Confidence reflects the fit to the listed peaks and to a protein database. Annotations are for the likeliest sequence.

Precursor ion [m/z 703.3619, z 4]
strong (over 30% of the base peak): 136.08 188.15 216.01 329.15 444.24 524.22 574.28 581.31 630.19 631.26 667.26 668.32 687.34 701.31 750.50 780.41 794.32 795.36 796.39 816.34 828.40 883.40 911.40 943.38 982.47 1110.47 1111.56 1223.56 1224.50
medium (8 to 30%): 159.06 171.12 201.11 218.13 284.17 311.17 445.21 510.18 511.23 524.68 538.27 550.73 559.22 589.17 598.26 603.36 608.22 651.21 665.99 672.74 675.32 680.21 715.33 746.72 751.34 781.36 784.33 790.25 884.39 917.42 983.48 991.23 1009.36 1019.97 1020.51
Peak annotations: {"a2": 188.15, "y2-NH3": 201.11, "b2": 216.01, "y2": 218.13, "b3-H2O": 311.17, "b3": 329.15, "y4": 444.24, "y4 M+1": 445.21, "y5": 581.31, "b19+++": 701.31, "b14++": 794.32, "y14++ or y21+++": 795.36, "y7": 796.39, "y22+++": 828.40, "y8": 883.40, "y8 M+1": 884.39, "y9": 982.47, "y9 M+1": 983.48, "y18++": 1019.97, "y10": 1110.47, "y10 M+1": 1111.56, "y11": 1223.56, "y11 M+1": 1224.50}
Suggested sequence: NTLVALC[Carbamidomethyl]HALEDHILQVSSQHPEAK (0.99)
Mods: carbamidomethylation on C7 | Intensity explained: 44% | Bonds covered: 12 of 24 | Order taken from the database: N1-T2, V4-C7, H8-I14, P22-E23, A24-K25

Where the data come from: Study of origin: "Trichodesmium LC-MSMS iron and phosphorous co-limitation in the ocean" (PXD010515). Sample from Trichodesmium erythraeum IMS101. Recorded for this sample: strain: IMS101. enzyme=trypsin. The mass spectrometer used for acquisition was Orbitrap Fusion. MS2 resolution: low (0.5 m/z tolerance).